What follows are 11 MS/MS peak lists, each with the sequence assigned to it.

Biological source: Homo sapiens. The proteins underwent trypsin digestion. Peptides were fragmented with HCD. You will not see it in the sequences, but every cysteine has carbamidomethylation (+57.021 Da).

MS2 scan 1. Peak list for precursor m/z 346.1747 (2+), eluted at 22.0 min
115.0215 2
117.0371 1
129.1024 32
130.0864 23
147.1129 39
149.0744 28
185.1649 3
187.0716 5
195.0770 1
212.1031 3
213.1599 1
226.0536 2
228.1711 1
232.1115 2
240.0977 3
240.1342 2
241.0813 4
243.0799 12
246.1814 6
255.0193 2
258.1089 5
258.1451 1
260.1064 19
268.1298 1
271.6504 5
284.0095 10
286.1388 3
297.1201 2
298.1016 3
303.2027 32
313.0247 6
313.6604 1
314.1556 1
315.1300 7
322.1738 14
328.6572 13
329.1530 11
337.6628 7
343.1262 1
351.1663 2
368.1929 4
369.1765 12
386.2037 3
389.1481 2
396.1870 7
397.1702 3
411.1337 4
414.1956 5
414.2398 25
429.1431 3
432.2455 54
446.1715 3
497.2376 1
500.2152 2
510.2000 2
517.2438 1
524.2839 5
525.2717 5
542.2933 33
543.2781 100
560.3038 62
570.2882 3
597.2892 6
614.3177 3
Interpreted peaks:
| m/z | ion |
|---|---|
| 147.11 | y1 +K |
| 246.18 | y2 +V |
| 303.20 | y3 +G |
| 432.25 | y4 +E |
| 560.30 | y5 +Q |
| 260.11 | b2 +MQ |
| 389.15 | b3 +E |
| 446.17 | b4 +G |
| 129.10 | y1-H2O |
| 130.09 | y1-NH3 |
| 228.17 | y2-H2O |
| 542.29 | y5-H2O |
| 543.28 | y5-NH3 |
| 271.65 | y5-H2O++ |
| 243.08 | b2-NH3 |
| 429.14 | b4-NH3 |
| 232.11 | a2 |
| 337.66 | parent-NH3++ |
| 187.07 | int EG |
| 240.10 | int QE-H2O |
| 258.11 | int QE |
| 268.13 | int EGV-H2O |
| 286.14 | int EGV |
| 297.12 | int QEG-H2O |
| 315.13 | int QEG |
| 414.20 | int QEGV |
Rank 1: MQEGVK (0.99)
Modified residues: none
Species: Homo sapiens

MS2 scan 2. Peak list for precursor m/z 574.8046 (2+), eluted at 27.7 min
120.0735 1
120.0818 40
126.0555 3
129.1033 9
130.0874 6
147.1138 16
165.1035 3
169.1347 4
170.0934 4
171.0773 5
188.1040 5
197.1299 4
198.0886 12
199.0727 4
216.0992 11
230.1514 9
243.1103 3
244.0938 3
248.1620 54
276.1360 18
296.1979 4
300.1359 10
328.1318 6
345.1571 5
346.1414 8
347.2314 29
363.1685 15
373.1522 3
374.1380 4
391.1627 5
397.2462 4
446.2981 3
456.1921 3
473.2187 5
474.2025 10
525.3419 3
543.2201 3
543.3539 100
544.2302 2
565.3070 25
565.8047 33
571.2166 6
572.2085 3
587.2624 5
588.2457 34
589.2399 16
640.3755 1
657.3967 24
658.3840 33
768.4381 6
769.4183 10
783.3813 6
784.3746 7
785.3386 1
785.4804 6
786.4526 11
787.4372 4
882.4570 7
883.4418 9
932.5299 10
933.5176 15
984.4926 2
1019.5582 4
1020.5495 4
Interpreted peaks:
| m/z | ion |
|---|---|
| 147.11 | y1 +K |
| 248.16 | y2 +T |
| 347.23 | y3 +V |
| 446.30 | y4 +V |
| 543.35 | y5 +P |
| 658.38 | y6 +N[Deamidated] |
| 933.52 | y8 +FQ |
| 1020.55 | y9 +S |
| 216.10 | b2 +QS |
| 363.17 | b3 +F |
| 129.10 | y1-H2O |
| 130.09 | y1-NH3 |
| 230.15 | y2-H2O |
| 525.34 | y5-H2O |
| 640.38 | y6-H2O |
| 769.42 | y7-NH3 |
| 198.09 | b2-H2O |
| 199.07 | b2-NH3 |
| 345.16 | b3-H2O |
| 346.14 | b3-NH3 |
| 473.22 | b4-H2O |
| 474.20 | b4-NH3 |
| 588.25 | b5-H2O |
| 784.37 | b7-H2O |
| 883.44 | b8-H2O |
| 984.49 | b9-H2O |
| 188.10 | a2 |
| 565.80 | parent-H2O++ |
| 169.13 | int PV-CO |
| 197.13 | int PV |
| 244.09 | int QN[Deamidated] |
| 276.14 | int FQ |
| 296.20 | int PVV |
| 391.16 | int FQN[Deamidated] |
| 397.25 | int PVVT |
| 120.08 | imm. F |
Rank 1: QSFQN[Deamidated]PVVTK (0.95)
Modified residues: deamidation on N5
Species: Homo sapiens

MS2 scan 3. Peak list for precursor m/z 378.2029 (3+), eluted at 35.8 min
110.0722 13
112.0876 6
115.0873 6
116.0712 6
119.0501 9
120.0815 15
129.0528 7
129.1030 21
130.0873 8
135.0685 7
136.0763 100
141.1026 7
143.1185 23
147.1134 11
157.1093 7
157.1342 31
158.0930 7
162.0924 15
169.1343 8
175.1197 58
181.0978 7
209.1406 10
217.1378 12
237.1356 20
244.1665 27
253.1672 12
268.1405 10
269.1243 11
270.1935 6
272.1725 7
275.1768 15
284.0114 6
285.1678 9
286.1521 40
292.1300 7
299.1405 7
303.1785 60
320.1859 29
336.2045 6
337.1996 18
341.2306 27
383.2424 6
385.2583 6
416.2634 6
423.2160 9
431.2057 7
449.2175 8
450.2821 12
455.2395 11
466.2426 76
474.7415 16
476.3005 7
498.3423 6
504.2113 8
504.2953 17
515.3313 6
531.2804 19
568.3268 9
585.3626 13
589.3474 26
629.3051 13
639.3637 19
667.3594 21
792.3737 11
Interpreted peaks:
| m/z | ion |
|---|---|
| 175.12 | y1 +R |
| 303.18 | y2 +Q |
| 466.24 | y3 +Y |
| 629.31 | y4 +Y |
| 792.37 | y5 +Y |
| 474.74 | y6++ +R |
| 531.28 | y7++ +L |
| 341.23 | b3 +ALR |
| 504.30 | b4 +Y |
| 667.36 | b5 +Y |
| 157.11 | y1-H2O |
| 158.09 | y1-NH3 |
| 285.17 | y2-H2O |
| 286.15 | y2-NH3 |
| 449.22 | y3-NH3 |
| 157.13 | a2 |
| 476.30 | a4 |
| 639.36 | a5 |
| 270.19 | int LR |
| 292.13 | int YQ |
| 112.09 | imm. R-NH3 |
| 136.08 | imm. Y |
Rank 1: ALRYYYQR (0.99)
Modified residues: none

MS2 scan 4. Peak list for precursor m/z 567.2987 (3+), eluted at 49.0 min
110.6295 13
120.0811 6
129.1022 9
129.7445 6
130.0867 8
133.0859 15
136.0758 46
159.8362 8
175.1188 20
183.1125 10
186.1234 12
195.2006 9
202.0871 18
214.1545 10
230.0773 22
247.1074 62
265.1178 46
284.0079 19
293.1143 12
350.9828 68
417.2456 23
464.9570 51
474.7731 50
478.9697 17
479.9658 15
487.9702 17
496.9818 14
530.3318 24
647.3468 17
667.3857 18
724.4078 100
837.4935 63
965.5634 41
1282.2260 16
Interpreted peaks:
| m/z | ion |
|---|---|
| 175.12 | y1 +R |
| 417.25 | y3 +LE |
| 530.33 | y4 +I |
| 667.39 | y5 +H |
| 724.41 | y6 +G |
| 837.49 | y7 +L |
| 965.56 | y8 +Q |
| 647.35 | y11++ +DNV |
| 293.11 | b2 +EY |
| 474.77 | y8-NH3++ |
| 265.12 | a2 |
| 230.08 | int DN |
| 136.08 | imm. Y |
Rank 1: EYLDNVQLGHILER as its M+1 isotope (0.90)
Modified residues: none
Species: Homo sapiens

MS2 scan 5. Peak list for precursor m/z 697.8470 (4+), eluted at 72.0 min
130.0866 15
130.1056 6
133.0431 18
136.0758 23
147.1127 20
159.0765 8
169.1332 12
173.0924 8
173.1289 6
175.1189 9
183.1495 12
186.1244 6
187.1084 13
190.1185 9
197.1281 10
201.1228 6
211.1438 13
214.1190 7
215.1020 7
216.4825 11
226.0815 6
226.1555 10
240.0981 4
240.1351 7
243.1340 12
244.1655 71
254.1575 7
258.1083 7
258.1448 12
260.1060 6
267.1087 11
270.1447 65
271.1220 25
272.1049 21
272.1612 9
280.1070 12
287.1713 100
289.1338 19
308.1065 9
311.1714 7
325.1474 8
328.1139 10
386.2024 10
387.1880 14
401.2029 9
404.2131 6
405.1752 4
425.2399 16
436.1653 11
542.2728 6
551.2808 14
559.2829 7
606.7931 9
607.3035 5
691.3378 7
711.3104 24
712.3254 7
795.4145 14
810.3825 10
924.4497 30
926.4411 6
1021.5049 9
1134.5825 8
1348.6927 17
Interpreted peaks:
| m/z | ion |
|---|---|
| 147.11 | y1 +K |
| 404.21 | y3 +QE |
| 551.28 | y4 +F |
| 711.31 | y5 +C |
| 810.38 | y6 +V |
| 289.13 | b2 +CK |
| 542.27 | b9++ |
| 606.79 | b10++ +E |
| 130.09 | y1-NH3 |
| 258.14 | y2-H2O |
| 386.20 | y3-H2O |
| 387.19 | y3-NH3 |
| 271.12 | b2-H2O |
| 272.10 | b2-NH3 |
| 133.04 | a1 |
| 311.17 | int PVN |
| 405.18 | int FQE |
| 425.24 | int PLVD |
| 436.17 | int CFQ |
| 559.28 | int PVNTF |
Rank 1: CKPVNTFVHEPLVDVQNVCFQEK as its M+1 isotope (0.90)
Modified residues: only the fixed ones
Species: Homo sapiens

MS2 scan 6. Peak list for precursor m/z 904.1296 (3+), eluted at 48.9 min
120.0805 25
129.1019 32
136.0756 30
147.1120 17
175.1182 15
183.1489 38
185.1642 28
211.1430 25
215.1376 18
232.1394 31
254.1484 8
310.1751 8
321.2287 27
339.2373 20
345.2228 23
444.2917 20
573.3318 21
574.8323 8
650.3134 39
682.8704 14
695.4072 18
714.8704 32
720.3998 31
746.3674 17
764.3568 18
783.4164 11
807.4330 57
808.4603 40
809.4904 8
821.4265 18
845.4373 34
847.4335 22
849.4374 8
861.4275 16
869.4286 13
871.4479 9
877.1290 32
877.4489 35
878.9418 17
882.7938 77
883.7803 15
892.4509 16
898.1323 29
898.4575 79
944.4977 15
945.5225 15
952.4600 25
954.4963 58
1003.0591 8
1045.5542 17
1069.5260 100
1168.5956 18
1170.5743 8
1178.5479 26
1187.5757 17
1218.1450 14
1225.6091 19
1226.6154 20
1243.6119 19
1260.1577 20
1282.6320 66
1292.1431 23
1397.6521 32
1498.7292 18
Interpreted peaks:
| m/z | ion |
|---|---|
| 175.12 | y1 +R |
| 232.14 | y2 +G |
| 345.22 | y3 +I |
| 444.29 | y4 +V |
| 573.33 | y5 +E |
| 720.40 | y6 +F |
| 807.43 | y7 +S |
| 954.50 | y8 +F |
| 1069.53 | y9 +D |
| 1168.60 | y10 +V |
| 1225.61 | y11 +G |
| 1282.63 | y12 +G |
| 1397.65 | y13 +D |
| 861.43 | y23+++ |
| 339.24 | b3 +KPI |
| 695.41 | b6 +QEV |
| 714.87 | b12++ |
| 821.43 | b15++ +GGV |
| 878.94 | b16++ +D |
| 321.23 | b3-H2O |
| 882.79 | parent-CH4SO+++ |
| 898.46 | parent-NH3+++ |
| 183.15 | int PI-CO |
| 211.14 | int PI |
| 120.08 | imm. F |
| 1226.62 | y11 iso1 |
Rank 1: KPIQEVLKEM[Oxidation]TDGGVDFSFEVIGR (0.99)
Modified residues: oxidation on M10

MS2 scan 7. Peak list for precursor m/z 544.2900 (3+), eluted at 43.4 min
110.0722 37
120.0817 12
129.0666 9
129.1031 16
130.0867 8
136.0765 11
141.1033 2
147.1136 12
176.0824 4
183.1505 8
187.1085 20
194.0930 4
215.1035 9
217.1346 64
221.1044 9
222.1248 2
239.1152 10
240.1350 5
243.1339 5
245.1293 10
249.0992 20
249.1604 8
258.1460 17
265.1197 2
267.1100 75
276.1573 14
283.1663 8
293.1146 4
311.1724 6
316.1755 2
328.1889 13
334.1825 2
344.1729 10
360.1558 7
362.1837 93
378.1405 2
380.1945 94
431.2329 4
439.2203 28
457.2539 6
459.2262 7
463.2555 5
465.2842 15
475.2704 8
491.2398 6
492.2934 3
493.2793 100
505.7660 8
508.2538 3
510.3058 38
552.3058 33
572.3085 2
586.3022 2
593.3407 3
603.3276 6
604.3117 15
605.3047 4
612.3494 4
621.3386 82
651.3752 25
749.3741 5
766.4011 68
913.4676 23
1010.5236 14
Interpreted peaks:
| m/z | ion |
|---|---|
| 147.11 | y1 +K |
| 276.16 | y2 +E |
| 439.22 | y3 +Y |
| 552.31 | y4 +L |
| 651.38 | y5 +V |
| 766.40 | y6 +N[Deamidated] |
| 913.47 | y7 +F |
| 1010.52 | y8 +P |
| 505.77 | y8++ |
| 267.11 | b2 +HE |
| 380.19 | b3 +L |
| 493.28 | b4 +L |
| 621.34 | b5 +Q |
| 311.17 | b5++ |
| 129.10 | y1-H2O |
| 130.09 | y1-NH3 |
| 258.15 | y2-H2O |
| 749.37 | y6-NH3 |
| 249.10 | b2-H2O |
| 362.18 | b3-H2O |
| 475.27 | b4-H2O |
| 603.33 | b5-H2O |
| 604.31 | b5-NH3 |
| 239.12 | a2 |
| 465.28 | a4 |
| 593.34 | a5 |
| 187.11 | int N[Deamidated]V-CO |
| 215.10 | int N[Deamidated]V |
| 217.13 | int PF-CO |
| 243.13 | int EL |
| 245.13 | int PF |
| 265.12 | int YE-CO |
| 293.11 | int YE |
| 328.19 | int N[Deamidated]VL |
| 360.16 | int PFN[Deamidated] |
| 459.23 | int PFN[Deamidated]V |
| 572.31 | int PFN[Deamidated]VL |
| 110.07 | imm. H |
| 120.08 | imm. F |
| 136.08 | imm. Y |
Rank 1: HELLQPFN[Deamidated]VLYEK (0.99)
Modified residues: deamidation on N8
Species: Homo sapiens

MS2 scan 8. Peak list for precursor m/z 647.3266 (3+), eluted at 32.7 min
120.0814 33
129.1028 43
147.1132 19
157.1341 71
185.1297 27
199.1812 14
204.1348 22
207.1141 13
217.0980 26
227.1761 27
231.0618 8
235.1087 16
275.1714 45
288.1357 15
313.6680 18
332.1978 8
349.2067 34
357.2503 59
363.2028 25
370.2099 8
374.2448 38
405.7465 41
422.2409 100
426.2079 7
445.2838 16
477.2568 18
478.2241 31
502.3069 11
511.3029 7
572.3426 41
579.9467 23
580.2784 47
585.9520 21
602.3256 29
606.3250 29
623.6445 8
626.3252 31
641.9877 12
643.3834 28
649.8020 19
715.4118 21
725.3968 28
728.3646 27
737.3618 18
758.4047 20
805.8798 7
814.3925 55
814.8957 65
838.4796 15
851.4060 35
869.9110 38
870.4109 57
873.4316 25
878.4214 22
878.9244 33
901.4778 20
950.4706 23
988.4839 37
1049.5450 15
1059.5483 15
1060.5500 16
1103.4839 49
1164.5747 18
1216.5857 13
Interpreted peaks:
| m/z | ion |
|---|---|
| 478.22 | y4 |
| 606.33 | y5 +K |
| 737.36 | y6 +M |
| 851.41 | y7 +N |
| 426.21 | y7++ |
| 950.47 | y8 +V |
| 1049.55 | y9 +V |
| 1164.57 | y10 +D |
| 728.36 | y12++ +YK |
| 814.39 | y14++ +GD |
| 878.42 | y15++ +Q |
| 585.95 | y15+++ |
| 623.64 | y16+++ +L |
| 185.13 | b2 +AL |
| 370.21 | b4 +QG |
| 805.88 | y14-NH3++ |
| 869.91 | y15-NH3++ |
| 157.13 | a2 |
| 814.90 | y14++ iso1 |
| 870.41 | y15-NH3++ iso1 |
| 878.92 | y15++ iso1 |
Rank 1: ALQGDYKDVVNMKESSR (0.99)
Modified residues: none
Species: Homo sapiens

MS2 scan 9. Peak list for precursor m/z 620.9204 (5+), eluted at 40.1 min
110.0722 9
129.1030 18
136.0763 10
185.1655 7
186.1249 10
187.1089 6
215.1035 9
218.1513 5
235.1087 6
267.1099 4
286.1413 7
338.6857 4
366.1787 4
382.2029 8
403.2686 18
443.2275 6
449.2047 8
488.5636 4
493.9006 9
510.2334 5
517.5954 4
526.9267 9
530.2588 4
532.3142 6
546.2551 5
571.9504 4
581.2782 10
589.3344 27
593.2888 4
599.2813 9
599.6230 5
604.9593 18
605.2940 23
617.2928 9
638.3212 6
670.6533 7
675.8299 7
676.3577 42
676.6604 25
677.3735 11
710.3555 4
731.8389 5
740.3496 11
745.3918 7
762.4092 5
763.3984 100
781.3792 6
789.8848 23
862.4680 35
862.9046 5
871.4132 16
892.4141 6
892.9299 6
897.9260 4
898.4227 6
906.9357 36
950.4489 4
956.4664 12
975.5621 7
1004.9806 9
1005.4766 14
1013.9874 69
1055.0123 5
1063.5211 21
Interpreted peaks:
| m/z | ion |
|---|---|
| 218.15 | y2 +AK |
| 403.27 | y4 +GK |
| 532.31 | y5 +E |
| 589.33 | y6 +G |
| 338.69 | y7++ +S |
| 763.40 | y8 +S |
| 382.20 | y8++ |
| 862.47 | y9 +V |
| 975.56 | y10 +L |
| 510.23 | b4 |
| 675.83 | b11++ |
| 740.35 | b12++ +E |
| 493.90 | b12+++ |
| 789.88 | b13++ +V |
| 526.93 | b13+++ |
| 871.41 | b14++ +Y |
| 581.28 | b14+++ |
| 906.94 | b15++ +A |
| 604.96 | b15+++ |
| 956.47 | b16++ +V |
| 1013.99 | b17++ +D |
| 1063.52 | b18++ +V |
| 129.10 | y1-H2O |
| 745.39 | y8-H2O |
| 731.84 | b12-NH3++ |
| 781.38 | b13-NH3++ |
| 862.90 | b14-NH3++ |
| 897.93 | b15-H2O++ |
| 898.42 | b15-NH3++ |
| 1004.98 | b17-H2O++ |
| 1005.48 | b17-NH3++ |
| 1055.01 | b18-NH3++ |
| 186.12 | int GK |
| 187.11 | int VS |
| 215.10 | int VD |
| 235.11 | int YA |
| 267.11 | int HE |
| 286.14 | int AVD |
| 366.18 | int EVH |
| 449.20 | int YAVD |
| 110.07 | imm. H |
| 136.08 | imm. Y |
| 605.29 | b15+++ iso1 |
Rank 1: KDHEKAEFEVHEVYAVDVLVSSGEGKAK (0.99)
Modified residues: none
Species: Homo sapiens

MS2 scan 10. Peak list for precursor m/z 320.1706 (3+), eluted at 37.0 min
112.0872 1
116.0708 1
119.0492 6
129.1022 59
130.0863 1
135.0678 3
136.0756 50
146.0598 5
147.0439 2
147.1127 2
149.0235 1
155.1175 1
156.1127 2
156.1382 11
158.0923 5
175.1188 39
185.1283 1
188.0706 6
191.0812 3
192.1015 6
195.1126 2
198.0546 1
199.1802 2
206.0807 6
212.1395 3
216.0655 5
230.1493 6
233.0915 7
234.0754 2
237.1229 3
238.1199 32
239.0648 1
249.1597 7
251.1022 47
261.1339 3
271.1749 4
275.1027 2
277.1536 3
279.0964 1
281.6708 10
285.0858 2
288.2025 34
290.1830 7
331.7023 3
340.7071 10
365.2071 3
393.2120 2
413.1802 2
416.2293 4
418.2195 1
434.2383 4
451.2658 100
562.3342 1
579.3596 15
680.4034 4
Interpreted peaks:
| m/z | ion |
|---|---|
| 175.12 | y1 +R |
| 288.20 | y2 +L |
| 451.27 | y3 +Y |
| 579.36 | y4 +K |
| 290.18 | y4++ |
| 680.40 | y5 +T |
| 340.71 | y5++ |
| 279.10 | b2 +DY |
| 158.09 | y1-NH3 |
| 271.17 | y2-NH3 |
| 434.24 | y3-NH3 |
| 562.33 | y4-NH3 |
| 281.67 | y4-NH3++ |
| 331.70 | y5-H2O++ |
| 251.10 | a2 |
| 212.14 | int TK-H2O |
| 230.15 | int TK |
| 249.16 | int YL-CO |
| 277.15 | int YL |
| 393.21 | int YTK |
| 112.09 | imm. R-NH3 |
| 136.08 | imm. Y |
Rank 1: DYTKYLR (0.99)
Modified residues: none
Species: Homo sapiens

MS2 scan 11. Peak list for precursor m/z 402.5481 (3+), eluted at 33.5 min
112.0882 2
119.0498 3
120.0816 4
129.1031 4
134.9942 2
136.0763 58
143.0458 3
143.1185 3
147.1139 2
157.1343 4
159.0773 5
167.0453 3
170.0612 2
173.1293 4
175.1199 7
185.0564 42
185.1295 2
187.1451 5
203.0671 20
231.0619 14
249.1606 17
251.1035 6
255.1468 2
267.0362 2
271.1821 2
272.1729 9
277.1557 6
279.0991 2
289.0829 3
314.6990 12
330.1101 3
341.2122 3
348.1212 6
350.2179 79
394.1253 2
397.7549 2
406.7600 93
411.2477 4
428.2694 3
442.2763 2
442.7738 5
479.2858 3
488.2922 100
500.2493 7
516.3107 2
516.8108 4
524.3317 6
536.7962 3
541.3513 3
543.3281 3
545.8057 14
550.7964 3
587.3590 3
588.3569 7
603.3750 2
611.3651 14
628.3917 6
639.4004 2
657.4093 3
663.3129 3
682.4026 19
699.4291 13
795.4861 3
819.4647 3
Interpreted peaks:
| m/z | ion |
|---|---|
| 175.12 | y1 +R |
| 272.17 | y2 +P |
| 428.27 | y3 +R |
| 271.18 | y4++ +L |
| 628.39 | y5 +S |
| 314.70 | y5++ |
| 699.43 | y6 +A |
| 350.22 | y6++ |
| 406.76 | y7++ +L |
| 488.29 | y8++ +Y |
| 545.81 | y9++ +D |
| 231.06 | b2 +DD |
| 394.13 | b3 +Y |
| 255.15 | y2-NH3 |
| 411.25 | y3-NH3 |
| 524.33 | y4-NH3 |
| 611.37 | y5-NH3 |
| 682.40 | y6-NH3 |
| 341.21 | y6-H2O++ |
| 795.49 | y7-NH3 |
| 397.75 | y7-H2O++ |
| 479.29 | y8-H2O++ |
| 536.80 | y9-H2O++ |
| 203.07 | a2 |
| 157.13 | int LA-CO |
| 159.08 | int AS |
| 185.13 | int LA |
| 249.16 | int YL-CO |
| 251.10 | int DY-CO |
| 277.16 | int YL |
| 279.10 | int DY |
| 112.09 | imm. R-NH3 |
| 136.08 | imm. Y |
Rank 1: DDYLASLRPR (0.99)
Modified residues: none
Species: Homo sapiens